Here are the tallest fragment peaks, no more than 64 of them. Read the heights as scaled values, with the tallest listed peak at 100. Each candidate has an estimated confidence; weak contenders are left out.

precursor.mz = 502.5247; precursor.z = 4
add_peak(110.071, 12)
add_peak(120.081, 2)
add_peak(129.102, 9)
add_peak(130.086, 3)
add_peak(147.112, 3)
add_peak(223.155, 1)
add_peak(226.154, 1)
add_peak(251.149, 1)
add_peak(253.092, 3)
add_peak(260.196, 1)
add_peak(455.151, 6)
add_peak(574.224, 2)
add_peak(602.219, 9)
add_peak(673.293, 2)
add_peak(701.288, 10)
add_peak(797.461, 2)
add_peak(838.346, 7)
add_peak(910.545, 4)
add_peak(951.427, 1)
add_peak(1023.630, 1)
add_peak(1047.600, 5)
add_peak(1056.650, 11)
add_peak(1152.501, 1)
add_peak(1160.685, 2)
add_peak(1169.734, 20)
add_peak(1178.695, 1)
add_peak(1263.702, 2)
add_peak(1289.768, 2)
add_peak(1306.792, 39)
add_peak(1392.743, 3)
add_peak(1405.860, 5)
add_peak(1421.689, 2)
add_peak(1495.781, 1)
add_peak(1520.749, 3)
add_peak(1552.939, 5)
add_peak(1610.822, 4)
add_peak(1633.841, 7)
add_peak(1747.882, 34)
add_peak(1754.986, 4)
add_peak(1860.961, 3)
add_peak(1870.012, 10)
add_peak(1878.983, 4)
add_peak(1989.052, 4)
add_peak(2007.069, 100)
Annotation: 147.112: y1, 260.196: y2, 1056.650: y9, 1169.734: y10, 1306.792: y11, 1405.860: y12, 1552.939: y13, 1754.986: y15, 1870.012: y16, 253.092: b2, 455.151: b4, 602.219: b5, 701.288: b6, 838.346: b7, 951.427: b8, 1152.501: b10, 1421.689: b12, 1520.749: b13, 1633.841: b14, 1747.882: b15, 1860.961: b16, 129.102: y1-H2O, 130.086: y1-NH3, 1289.768: y11-NH3, 574.224: a5, 673.293: a6, 2007.069: parent, 223.155: internal HL-CO, 251.149: internal HL, 110.071: Imm-H, 120.081: Imm-F
Rank 1: HDSDFVHLSNLRVLNLK
Certainty: very high
Next best: none found
Mods: none
Theoretical neutral mass: 2006.0698 Da
Precursor error: -0.0 ppm
Explained intensity: 90%
Backbone bonds with an ion: 13 of 16
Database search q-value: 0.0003
Neutral mass: 2006.070 Da
Residues whose order the peaks leave open: S3-D4, S9-N10, L11-R12

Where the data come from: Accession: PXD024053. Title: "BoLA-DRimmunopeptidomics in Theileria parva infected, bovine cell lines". Sample origin: Bos taurus. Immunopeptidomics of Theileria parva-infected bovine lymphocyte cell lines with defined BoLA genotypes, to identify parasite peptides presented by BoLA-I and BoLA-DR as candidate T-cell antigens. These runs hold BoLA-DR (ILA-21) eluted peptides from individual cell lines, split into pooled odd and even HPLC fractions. No digest: the peptides were measured without adding a protease.